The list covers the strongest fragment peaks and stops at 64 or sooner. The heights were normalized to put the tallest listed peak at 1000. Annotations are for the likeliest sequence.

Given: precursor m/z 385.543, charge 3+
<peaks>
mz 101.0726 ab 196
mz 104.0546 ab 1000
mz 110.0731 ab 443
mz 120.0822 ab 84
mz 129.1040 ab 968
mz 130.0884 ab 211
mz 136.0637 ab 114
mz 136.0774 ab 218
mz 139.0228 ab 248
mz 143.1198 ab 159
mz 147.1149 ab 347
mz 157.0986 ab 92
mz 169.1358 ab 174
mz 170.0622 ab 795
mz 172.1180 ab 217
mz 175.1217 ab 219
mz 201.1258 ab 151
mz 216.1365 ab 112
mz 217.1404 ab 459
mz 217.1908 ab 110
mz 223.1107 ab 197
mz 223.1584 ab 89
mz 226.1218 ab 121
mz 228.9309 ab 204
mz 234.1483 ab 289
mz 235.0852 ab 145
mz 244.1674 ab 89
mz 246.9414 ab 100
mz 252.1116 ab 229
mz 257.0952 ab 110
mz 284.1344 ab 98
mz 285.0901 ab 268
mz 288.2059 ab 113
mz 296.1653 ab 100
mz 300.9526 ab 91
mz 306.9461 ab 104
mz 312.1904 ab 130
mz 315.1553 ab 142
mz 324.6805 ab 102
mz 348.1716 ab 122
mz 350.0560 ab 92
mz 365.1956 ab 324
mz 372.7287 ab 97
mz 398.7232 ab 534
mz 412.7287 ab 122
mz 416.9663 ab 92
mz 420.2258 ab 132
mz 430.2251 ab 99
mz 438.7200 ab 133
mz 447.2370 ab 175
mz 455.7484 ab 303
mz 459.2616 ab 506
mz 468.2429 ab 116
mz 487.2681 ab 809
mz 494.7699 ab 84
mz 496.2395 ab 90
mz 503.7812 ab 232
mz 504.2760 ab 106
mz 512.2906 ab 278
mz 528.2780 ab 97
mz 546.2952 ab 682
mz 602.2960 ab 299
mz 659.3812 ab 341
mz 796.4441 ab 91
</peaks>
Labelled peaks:
104.0546: M immonium
129.1040: y1-H2O
546.2952: y5
398.7232: y7²⁺
459.2616: y4
217.1404: a2
110.0731: H immonium
147.1149: y1
659.3812: y6
365.1956: internal LNH
455.7484: y8²⁺
234.1483: y2
512.2906: y9²⁺
503.7812: y9-NH3²⁺
130.0884: y1-NH3
101.0726: Q immonium
447.2370: y8-NH3²⁺
468.2429: a4
216.1365: y2-H2O
296.1653: b5-H2O²⁺
528.2780: y5-H2O
796.4441: y7
496.2395: b4
Suggested sequence: MLNHISPQSK
Chance of being right: 99%
Other candidates: -
Modified residues: none
Elemental formula: C49H83N15O15S
Bonds covered: 8 of 9
Order not shown by the fragments: P7-Q8

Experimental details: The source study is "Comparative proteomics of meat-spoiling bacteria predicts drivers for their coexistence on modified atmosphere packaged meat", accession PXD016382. The sample: material: bacterial cells; medium: meat simulation medium; time: exponential growth phase. Protease used: trypsin. MS2 spectra: HCD, acquired on Q Exactive HF-X.